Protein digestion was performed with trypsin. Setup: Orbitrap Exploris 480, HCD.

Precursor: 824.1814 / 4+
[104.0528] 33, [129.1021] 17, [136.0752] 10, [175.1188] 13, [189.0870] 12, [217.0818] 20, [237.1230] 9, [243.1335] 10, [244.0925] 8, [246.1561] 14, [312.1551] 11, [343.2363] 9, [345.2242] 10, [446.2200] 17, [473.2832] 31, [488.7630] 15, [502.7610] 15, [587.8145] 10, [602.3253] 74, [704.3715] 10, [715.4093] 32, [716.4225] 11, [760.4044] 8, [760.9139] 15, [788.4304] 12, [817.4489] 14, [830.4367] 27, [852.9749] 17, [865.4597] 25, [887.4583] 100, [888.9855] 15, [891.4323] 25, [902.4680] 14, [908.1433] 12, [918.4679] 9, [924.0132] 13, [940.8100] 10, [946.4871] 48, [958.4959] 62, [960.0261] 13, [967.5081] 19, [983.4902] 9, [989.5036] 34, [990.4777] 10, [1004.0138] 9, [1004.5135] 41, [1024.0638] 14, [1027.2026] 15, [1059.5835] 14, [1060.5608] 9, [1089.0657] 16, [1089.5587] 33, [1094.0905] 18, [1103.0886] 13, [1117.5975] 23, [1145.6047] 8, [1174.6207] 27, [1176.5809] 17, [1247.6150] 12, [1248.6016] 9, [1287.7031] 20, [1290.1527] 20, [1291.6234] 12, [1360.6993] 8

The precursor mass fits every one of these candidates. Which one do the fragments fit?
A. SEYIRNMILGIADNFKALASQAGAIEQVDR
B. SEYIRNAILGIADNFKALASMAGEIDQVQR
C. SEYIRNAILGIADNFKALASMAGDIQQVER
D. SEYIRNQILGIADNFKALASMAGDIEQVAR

D
How many b and y ions does each candidate match? 5 for A, 7 for B, 7 for C and 25 for D.

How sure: very strong
Annotation:
ion	m/z
imm(M)	104.0528
imm(Y)	136.0752
y1	175.1188
a2	189.0870
b2	217.0818
internal IE	243.1335
internal AGD	244.0925
y2	246.1561
y3	345.2242
b7^2	446.2200
y4	473.2832
b8^2	502.7610
b10^2	587.8145
y5	602.3253
y6	715.4093
y7	830.4367
y8	887.4583
b7	891.4323
y9	958.4959
b17^2	967.5081
b8	1004.5135
y21^2	1089.0657
y21^2+i	1089.5587
b20-H2O^2	1094.0905
b20^2	1103.0886
b9	1117.5975
y22^2	1145.6047
b10	1174.6207
y12	1247.6150
b11	1287.7031
b24^2	1290.1527
y13	1360.6993